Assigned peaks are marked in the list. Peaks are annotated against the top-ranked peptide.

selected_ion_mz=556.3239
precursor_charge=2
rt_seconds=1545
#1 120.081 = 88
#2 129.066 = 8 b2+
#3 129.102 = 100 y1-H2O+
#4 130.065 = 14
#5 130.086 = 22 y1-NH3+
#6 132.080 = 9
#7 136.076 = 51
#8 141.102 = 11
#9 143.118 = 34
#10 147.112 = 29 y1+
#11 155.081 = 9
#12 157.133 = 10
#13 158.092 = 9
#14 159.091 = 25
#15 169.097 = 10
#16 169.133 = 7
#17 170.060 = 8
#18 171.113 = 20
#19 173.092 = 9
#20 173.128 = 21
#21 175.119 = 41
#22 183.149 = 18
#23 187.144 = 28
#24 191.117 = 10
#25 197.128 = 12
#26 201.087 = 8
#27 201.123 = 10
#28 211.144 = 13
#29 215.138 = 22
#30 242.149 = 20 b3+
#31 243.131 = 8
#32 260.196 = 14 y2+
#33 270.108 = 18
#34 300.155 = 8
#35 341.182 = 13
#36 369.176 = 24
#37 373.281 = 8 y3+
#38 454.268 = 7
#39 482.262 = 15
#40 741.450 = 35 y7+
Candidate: AGLEPGDVILK
ID confidence: 80%
Alternatives: AGLEPGDVLLK, 15%
Leucine and isoleucine cannot be told apart here.

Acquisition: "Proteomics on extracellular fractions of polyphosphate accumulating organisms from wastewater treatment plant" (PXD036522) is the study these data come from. Experimental condition: organism: polyphosphate accumulating organism enrichment (Ca. Accumulibacter, Dechloromonas); material: extracellular polymeric substances of enrichment biomass; treatment: 13C-acetate labelling; medium: mineral medium with acetate and yeast extract; setting: anaerobic-aerobic sequencing batch reactor, end of aerobic phase; extract: alkaline EPS extraction (0.1 M NaOH, 80 °C). Protein digestion was performed with trypsin. Instrument and fragmentation method: Q Exactive, HCD.